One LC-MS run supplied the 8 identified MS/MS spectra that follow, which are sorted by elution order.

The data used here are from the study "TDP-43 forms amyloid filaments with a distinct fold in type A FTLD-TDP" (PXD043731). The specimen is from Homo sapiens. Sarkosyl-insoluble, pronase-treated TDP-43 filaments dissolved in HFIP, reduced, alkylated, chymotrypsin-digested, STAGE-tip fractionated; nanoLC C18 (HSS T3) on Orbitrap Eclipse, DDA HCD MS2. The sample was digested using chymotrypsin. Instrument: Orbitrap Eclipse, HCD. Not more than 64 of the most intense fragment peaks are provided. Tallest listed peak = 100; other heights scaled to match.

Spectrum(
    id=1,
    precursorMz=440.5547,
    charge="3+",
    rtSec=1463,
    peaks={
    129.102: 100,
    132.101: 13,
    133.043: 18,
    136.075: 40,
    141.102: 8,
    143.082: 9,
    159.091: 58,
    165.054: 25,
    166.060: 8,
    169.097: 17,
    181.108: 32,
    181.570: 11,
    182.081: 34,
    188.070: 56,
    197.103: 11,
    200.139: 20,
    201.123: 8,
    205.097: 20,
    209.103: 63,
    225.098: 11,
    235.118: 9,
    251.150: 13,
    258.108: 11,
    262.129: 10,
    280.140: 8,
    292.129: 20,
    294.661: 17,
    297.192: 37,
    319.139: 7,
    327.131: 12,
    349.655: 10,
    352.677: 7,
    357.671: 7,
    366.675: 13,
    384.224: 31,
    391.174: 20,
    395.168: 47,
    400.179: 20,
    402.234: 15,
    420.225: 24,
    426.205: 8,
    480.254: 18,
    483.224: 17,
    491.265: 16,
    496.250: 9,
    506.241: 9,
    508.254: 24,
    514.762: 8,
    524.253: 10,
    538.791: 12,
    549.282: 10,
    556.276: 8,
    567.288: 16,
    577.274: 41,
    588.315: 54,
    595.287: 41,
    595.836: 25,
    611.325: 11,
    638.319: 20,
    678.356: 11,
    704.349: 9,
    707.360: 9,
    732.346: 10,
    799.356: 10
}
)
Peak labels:
ion	m/z
y1	205.097
y2	292.129
y3	420.225
y4	491.265
y5	588.315
y5²⁺	294.661
y10²⁺	556.276
b2	209.103
b3	280.140
b4	395.168
b5	508.254
b6	595.287
b7	732.346
b7²⁺	366.675
b10²⁺	514.762
y6-H2O	707.360
b3-H2O	262.129
b6-H2O	577.274
b7-H2O²⁺	357.671
b11-H2O²⁺	549.282
a2	181.108
a5	480.254
a6	567.288
a7	704.349
internal PA-CO	141.102
internal AA	143.082
internal PA	169.097
internal SH-CO	197.103
internal AK	200.139
internal IS	201.123
internal SH	225.098
internal HP	235.118
internal AAD	258.108
internal PAK	297.192
internal PAKS	384.224
imm(W)	159.091
Match: HAADISHPAKSW (confidence 99%)
PTMs: none; Chemical formula: C59H86N18O17; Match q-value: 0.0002; Protein: Dual specificity calcium/calmodulin-dependent 3',5'-cyclic nucleotide phosphodiesterase 1A (PDE1A, P54750); Residues: 363-374; Precursor neutral mass: 1318.642 Da

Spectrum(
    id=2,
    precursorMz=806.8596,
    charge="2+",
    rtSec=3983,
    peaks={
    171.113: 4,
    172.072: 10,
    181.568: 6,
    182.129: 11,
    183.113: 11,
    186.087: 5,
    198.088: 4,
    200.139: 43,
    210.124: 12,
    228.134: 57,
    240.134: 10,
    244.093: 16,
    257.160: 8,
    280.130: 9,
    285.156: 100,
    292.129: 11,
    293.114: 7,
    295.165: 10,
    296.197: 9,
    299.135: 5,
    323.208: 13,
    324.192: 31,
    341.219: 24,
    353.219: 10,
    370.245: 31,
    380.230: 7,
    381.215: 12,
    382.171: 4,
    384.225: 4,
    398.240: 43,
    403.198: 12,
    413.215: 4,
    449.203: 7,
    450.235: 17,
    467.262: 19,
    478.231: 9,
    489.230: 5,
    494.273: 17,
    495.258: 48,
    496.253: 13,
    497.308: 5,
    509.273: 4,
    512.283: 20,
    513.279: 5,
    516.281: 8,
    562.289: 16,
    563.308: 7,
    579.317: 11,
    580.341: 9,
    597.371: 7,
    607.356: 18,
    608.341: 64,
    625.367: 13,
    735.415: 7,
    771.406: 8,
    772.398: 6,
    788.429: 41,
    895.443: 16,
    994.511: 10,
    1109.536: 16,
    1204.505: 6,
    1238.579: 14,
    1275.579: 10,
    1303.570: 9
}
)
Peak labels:
ion	m/z
y6	735.415
y7	895.443
y8	994.511
y9	1109.536
y10	1238.579
b3	244.093
b11	1204.505
b12	1303.570
y2-H2O	292.129
y2-NH3	293.114
a12	1275.579
Match: GADMEDVC(cam)GRLVQY (confidence 90%)
PTMs: carbamidomethylation on C8; Chemical formula: C66H105N19O24S2; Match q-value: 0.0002; Protein: Apolipoprotein E (APOE, P02649); Residues: 123-136; Precursor neutral mass: 1611.705 Da

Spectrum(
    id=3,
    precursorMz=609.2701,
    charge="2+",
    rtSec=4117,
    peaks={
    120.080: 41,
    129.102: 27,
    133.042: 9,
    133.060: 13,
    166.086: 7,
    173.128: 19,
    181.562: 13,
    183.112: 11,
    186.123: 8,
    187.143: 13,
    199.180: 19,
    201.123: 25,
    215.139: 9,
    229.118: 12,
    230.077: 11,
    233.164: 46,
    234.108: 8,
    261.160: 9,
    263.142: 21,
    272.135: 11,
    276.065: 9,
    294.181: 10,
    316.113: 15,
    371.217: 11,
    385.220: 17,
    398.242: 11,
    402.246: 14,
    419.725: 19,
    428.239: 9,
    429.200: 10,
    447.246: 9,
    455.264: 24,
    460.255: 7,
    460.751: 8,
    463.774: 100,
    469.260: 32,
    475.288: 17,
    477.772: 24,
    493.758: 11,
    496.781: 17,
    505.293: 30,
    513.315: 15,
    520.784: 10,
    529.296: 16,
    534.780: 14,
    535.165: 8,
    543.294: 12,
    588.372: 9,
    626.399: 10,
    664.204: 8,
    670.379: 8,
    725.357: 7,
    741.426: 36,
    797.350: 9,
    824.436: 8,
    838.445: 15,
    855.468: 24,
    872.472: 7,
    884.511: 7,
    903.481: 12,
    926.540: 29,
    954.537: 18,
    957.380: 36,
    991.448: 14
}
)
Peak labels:
ion	m/z
y1	166.086
y2	294.181
y6	797.350
y7	957.380
b2	261.160
a2	233.164
imm(F)	120.080
imm(C(cam))	133.042
Match: FLC(cam)DMQEKF (confidence 90%)
PTMs: carbamidomethylation on C3; Chemical formula: C54H80N12O16S2; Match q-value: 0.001; Protein: Isochorismatase domain-containing protein 2 (ISOC2, Q96AB3); Residues: 19-27; Precursor neutral mass: 1216.526 Da

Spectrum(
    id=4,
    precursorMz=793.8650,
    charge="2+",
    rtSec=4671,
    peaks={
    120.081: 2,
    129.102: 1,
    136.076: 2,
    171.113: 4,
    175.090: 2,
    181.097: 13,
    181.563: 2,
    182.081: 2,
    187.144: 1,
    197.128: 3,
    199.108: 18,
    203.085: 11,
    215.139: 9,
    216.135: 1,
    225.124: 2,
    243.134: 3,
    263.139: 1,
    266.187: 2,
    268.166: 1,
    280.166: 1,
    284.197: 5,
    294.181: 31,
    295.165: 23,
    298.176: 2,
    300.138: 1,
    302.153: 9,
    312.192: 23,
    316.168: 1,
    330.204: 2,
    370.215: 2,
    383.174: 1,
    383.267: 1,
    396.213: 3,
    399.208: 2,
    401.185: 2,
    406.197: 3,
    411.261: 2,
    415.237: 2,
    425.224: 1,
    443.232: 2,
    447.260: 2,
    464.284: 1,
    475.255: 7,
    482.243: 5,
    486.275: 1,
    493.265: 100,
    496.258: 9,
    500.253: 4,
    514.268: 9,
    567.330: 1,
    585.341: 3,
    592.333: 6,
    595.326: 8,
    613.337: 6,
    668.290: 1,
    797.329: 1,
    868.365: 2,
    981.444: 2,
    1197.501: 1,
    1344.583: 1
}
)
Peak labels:
ion	m/z
y1	182.081
y5	668.290
y6	797.329
y7	868.365
y8	981.444
y11	1344.583
b2	243.134
b2-H2O	225.124
a2	215.139
imm(F)	120.081
imm(Y)	136.076
Match: ELFSELAEDKENY (confidence 90%)
PTMs: none; Chemical formula: C70H103N15O27; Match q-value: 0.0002; Protein: Heat shock protein HSP 90-beta (HSP90AB1, P08238); Residues: 414-426; Precursor neutral mass: 1585.715 Da

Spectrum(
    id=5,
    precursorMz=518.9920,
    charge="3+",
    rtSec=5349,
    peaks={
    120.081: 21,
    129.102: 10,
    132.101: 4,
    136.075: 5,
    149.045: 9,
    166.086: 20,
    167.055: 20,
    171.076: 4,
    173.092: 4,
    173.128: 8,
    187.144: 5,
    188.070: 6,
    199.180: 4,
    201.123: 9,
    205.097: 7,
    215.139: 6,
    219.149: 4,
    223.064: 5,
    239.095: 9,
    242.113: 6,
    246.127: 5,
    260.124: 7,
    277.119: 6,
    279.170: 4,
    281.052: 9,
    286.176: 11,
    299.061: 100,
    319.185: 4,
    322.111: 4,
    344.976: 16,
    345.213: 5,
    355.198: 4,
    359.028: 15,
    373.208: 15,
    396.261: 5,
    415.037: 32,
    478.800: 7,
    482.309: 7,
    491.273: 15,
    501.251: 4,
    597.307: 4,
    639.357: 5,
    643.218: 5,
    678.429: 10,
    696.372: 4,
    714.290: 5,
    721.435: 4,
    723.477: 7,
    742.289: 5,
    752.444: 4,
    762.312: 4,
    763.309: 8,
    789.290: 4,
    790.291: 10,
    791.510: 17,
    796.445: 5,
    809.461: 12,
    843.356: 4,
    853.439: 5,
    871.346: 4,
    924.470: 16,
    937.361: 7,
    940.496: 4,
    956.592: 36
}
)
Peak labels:
ion	m/z
y1	166.086
y2	279.170
y9	956.592
y9²⁺	478.800
y14²⁺	721.435
b2	201.123
b4	373.208
b4-H2O	355.198
a2	173.128
a4	345.213
internal STA-H2O	242.113
internal STA	260.124
internal TAL	286.176
internal IPGK	396.261
internal PGKKA	482.309
imm(F)	120.081
Match: ISTALIPGKKAPVLF (confidence 90%)
PTMs: none; Chemical formula: C75H127N17O18; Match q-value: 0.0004; Protein: NAD(P) transhydrogenase, mitochondrial (NNT, Q13423); Residues: 315-329; Precursor neutral mass: 1553.954 Da

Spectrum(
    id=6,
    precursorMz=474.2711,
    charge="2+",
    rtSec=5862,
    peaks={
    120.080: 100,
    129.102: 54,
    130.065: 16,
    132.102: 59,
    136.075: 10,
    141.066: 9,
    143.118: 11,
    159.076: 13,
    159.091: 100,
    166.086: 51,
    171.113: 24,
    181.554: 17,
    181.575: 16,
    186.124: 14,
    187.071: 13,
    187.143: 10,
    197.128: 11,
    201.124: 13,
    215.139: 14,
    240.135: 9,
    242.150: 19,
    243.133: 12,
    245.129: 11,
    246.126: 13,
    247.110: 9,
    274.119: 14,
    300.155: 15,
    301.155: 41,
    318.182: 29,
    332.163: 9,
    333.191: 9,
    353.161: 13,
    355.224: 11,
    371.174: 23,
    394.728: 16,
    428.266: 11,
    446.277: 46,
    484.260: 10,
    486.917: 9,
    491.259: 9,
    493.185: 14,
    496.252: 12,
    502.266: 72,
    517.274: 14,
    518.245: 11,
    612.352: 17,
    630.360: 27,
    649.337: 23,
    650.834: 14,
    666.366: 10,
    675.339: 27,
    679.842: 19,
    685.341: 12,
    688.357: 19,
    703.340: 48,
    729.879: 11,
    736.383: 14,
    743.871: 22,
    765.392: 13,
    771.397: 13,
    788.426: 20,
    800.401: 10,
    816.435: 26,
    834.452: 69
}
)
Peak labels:
ion	m/z
y1	132.102
y2	318.182
y4	502.266
y5	649.337
y7	834.452
b2	171.113
b4	446.277
b6	630.360
b7	816.435
y4-H2O	484.260
b4-H2O	428.266
b6-H2O	612.352
a2	143.118
internal GK	186.124
internal FP	245.129
internal SW-CO	246.126
internal SW	274.119
internal FPS	332.163
internal GKF	333.191
internal PSW-H2O	353.161
internal PSW	371.174
imm(F)	120.080
imm(W)	159.091
Match: IGKFPSWL (confidence 85%); alternatively KGFLPSWL (confidence 5%)
PTMs: none; Chemical formula: C48H70N10O10; Precursor neutral mass: 946.528 Da

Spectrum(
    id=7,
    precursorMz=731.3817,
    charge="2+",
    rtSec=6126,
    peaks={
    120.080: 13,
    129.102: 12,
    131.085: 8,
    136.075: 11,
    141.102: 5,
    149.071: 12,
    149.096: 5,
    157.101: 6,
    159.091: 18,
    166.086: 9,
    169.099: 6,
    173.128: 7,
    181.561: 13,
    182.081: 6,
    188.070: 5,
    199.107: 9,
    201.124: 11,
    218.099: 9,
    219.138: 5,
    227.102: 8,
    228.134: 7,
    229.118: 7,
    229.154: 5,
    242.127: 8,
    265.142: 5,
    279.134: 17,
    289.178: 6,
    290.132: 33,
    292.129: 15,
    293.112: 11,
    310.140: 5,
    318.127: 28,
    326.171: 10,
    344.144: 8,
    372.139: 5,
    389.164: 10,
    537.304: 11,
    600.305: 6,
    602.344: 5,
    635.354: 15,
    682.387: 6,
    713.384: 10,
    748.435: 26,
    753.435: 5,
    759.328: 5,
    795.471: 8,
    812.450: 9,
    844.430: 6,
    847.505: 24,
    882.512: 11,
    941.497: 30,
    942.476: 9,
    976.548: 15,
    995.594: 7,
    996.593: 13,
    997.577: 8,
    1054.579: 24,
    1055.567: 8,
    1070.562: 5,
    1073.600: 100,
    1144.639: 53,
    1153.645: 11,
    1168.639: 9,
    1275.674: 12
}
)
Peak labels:
ion	m/z
y1	182.081
y2	279.134
y5	635.354
y6	748.435
y7	847.505
y8	976.548
y9	1073.600
y9²⁺	537.304
y10	1144.639
y11	1275.674
b2	318.127
b3	389.164
a2	290.132
internal AP-CO	141.102
internal AP	169.099
internal IS-CO	173.128
internal PE-CO	199.107
internal IS	201.124
internal PE	227.102
internal EV	229.118
internal PEV	326.171
internal PEVISR	682.387
imm(Y)	136.075
imm(W)	159.091
Match: WMAPEVISRLPY (confidence 99%)
PTMs: none; Chemical formula: C69H104N16O17S; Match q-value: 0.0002; Protein: Serine/threonine-protein kinase PAK 5 (PAK5, Q9P286); Residues: 609-620; Precursor neutral mass: 1460.749 Da

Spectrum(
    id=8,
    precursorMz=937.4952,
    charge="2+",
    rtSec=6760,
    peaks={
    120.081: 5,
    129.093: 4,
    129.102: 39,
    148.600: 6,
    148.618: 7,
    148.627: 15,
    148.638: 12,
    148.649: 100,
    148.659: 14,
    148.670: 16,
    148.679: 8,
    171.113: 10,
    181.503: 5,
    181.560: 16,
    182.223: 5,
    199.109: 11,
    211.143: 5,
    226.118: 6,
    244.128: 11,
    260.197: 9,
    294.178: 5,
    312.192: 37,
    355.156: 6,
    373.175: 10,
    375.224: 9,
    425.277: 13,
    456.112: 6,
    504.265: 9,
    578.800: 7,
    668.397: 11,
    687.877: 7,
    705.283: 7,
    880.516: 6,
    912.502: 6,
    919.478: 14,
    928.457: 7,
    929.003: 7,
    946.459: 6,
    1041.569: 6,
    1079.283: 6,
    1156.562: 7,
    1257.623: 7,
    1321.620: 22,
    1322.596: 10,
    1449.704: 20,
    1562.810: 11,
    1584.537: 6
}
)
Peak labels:
ion	m/z
y2	260.197
y3	375.224
y4	504.265
y11	1321.620
y12	1449.704
y13	1562.810
b2	199.109
b3	312.192
b4	425.277
b6	668.397
b9	1041.569
b10²⁺	578.800
b11	1257.623
b3-H2O	294.178
a2	171.113
internal EDK	373.175
Match: TPIIKDIMEDTIEDKL (confidence 99%)
PTMs: none; Chemical formula: C82H140N18O29S; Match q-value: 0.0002; Protein: Syntaxin-binding protein 1 (STXBP1, P61764); Residues: 479-494; Precursor neutral mass: 1872.976 Da